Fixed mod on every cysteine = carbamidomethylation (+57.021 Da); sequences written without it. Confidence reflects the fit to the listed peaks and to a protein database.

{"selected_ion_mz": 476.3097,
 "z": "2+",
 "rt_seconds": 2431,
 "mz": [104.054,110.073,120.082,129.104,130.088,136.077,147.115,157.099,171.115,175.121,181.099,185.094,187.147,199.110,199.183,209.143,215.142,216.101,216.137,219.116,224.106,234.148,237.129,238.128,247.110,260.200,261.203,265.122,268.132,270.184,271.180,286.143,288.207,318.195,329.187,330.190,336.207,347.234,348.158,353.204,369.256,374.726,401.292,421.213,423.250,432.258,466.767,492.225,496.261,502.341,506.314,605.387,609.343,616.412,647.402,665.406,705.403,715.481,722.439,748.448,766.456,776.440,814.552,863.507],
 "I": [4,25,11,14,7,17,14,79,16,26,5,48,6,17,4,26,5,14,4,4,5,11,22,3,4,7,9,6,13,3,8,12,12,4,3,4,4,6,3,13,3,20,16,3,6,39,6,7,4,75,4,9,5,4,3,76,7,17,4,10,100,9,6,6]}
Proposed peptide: HVVLGVLSK [0.99]
Modifications: none | Intensity explained: 17% | Backbone bonds with an ion: 7 of 8 | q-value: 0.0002 | Source protein: KDGP aldolase family protein (RAK27_10195, A0AAW9K5T9) | Organism: Carnobacterium maltaromaticum | Neutral mass: 950.605 Da | Order not shown by the fragments: L4-G5
Assigned peaks: Imm-H = 110.073 | y1-18 = 129.104 | y1-17 = 130.088 | y1 = 147.115 | a2 = 209.143 | y4-17^2 = 215.142 | y2-18 = 216.137 | y2 = 234.148 | b3-18 = 318.195 | b3 = 336.207 | y3 = 347.234 | b5 = 506.314 | b6 = 605.387 | y6 = 616.412 | y7 = 715.481 | y8 = 814.552
Probable second peptide in the scan: SPTYTLIR (2+), giving y1 = 175.121 | b2 = 185.094 | b3 = 286.143 | y2 = 288.207 | y3 = 401.292 | y4 = 502.341 | y5 = 665.406 | y6 = 766.456 | y7 = 863.507

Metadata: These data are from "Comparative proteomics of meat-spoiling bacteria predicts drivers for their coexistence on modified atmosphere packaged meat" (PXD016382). Sample conditions: material: bacterial cells; medium: meat simulation medium; time: exponential growth phase. Enzyme: trypsin. Spectra were recorded on Q Exactive HF-X using HCD fragmentation.